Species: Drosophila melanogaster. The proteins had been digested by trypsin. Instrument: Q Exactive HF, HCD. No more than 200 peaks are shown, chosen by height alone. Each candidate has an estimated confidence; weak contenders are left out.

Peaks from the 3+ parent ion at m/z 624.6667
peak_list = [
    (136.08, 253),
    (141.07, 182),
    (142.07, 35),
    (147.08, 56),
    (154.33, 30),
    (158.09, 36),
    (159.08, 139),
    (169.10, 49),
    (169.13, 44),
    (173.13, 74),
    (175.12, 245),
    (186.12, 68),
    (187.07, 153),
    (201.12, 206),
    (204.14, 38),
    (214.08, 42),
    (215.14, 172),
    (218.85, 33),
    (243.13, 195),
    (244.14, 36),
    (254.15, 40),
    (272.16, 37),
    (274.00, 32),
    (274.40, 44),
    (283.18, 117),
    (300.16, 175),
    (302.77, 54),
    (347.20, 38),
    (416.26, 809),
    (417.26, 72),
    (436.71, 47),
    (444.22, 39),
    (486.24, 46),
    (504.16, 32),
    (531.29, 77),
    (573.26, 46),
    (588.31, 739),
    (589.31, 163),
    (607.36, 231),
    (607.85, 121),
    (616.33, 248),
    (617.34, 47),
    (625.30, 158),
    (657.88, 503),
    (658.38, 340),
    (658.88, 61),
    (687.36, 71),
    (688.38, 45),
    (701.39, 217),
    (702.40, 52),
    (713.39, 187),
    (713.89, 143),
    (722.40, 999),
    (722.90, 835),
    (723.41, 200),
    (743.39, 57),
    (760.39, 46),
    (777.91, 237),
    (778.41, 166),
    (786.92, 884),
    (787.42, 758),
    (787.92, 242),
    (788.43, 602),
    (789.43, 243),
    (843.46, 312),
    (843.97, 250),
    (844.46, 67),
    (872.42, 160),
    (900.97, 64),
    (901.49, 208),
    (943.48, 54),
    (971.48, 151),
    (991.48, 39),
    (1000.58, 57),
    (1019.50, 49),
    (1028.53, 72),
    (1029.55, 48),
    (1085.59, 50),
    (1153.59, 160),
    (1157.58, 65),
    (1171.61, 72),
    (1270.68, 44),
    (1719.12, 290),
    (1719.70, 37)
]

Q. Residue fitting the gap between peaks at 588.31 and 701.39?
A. The gap is 113.08, which matches leucine or isoleucine (L/I), residue mass 113.08.

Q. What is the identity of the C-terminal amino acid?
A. Arginine (R).

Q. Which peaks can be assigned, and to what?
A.
175.12: y1
416.26: y4
531.29: y5
588.31: y6
701.39: y7
1000.58: y10
607.36: y12^2
657.88: y13^2
722.40: y14^2
786.92: y15^2
843.46: y16^2
900.97: y17^2
187.07: b2
300.16: b3
872.42: b8
436.71: b8^2
971.48: b9
486.24: b9^2
1171.61: b11
158.09: y1-NH3
713.39: y14-H2O^2
777.91: y15-H2O^2
1153.59: b11-H2O
159.08: a2
272.16: a3
943.48: a9
173.13: int. LS-CO
201.12: int. LS
215.14: int. LE-CO
243.13: int. LE
444.22: int. ETGR
244.14: int. LE M+1
417.26: y4 M+1
589.31: y6 M+1
658.38: y13^2 M+1
658.88: y13^2 M+2
702.40: y7 M+1
713.89: y14-H2O^2 M+1
722.90: y14^2 M+1
723.41: y14^2 M+2
778.41: y15-H2O^2 M+1
787.42: y15^2 M+1
787.92: y15^2 M+2
843.97: y16^2 M+1
844.46: y16^2 M+2

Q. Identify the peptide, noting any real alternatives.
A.
  ADLEETGRVLSIGDGIAR, 0.99

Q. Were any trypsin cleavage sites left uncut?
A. After R8; 1 in total.

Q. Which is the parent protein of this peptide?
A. ATP synthase subunit alpha, mitochondrial (blw, P35381), residues 65 to 82.

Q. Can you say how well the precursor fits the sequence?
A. m/z (calc) = 624.6656; error = +1.8 ppm.